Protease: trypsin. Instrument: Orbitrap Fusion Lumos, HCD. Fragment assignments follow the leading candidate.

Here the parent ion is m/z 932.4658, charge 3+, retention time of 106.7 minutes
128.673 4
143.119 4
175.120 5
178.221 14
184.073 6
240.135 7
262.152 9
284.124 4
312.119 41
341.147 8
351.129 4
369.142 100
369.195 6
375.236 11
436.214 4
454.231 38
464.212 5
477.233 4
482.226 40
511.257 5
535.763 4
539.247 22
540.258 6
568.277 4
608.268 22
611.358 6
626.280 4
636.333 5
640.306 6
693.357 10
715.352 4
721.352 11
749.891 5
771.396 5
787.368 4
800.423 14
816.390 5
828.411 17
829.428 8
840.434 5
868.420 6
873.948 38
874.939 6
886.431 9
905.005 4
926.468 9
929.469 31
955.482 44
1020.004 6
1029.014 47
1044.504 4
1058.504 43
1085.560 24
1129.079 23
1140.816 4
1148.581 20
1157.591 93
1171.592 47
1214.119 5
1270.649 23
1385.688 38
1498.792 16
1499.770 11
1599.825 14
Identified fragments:
369.142 → b4+
1157.591 → y20++
1029.014 → y17++
1171.592 → y10+
955.482 → y16++
1058.504 → y9+
312.119 → b3+
482.226 → b5+
1385.688 → y12+
454.231 → a5+
873.948 → y15++
929.469 → y8+
1085.560 → y18++
1129.079 → y19++
1270.649 → y11+
608.268 → b7-H2O+
539.247 → b6+
1148.581 → y20-H2O++
828.411 → y7+
1498.792 → y13+
800.423 → y14++
1599.825 → y14+
721.352 → b8-H2O+
375.236 → y3+
693.357 → y12++
262.152 → y2+
926.468 → parent-H2O+++
886.431 → b9+
341.147 → a4+
611.358 → y5+
1020.004 → y17-H2O++
868.420 → b9-H2O+
175.120 → y1+
771.396 → y6+
1214.119 → y21++
464.212 → b5-H2O+
749.891 → y13++
511.257 → int(SLFY)
626.280 → b7+
351.129 → b4-H2O+
284.124 → a3+
477.233 → int(FTLD)
Rank 1: (pyro)-QEAGLGSLFYFTLDVLETGC(cam)HVLSR
Confidence: secure, 99%
Chemical formula: C126H191N31O39S
Precursor mass error: +4.3 ppm
Intensity explained: 88%
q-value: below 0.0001
Precursor neutral mass: 2794.376 Da
Order not fixed by the main ion series: Q1-A3, H21-V22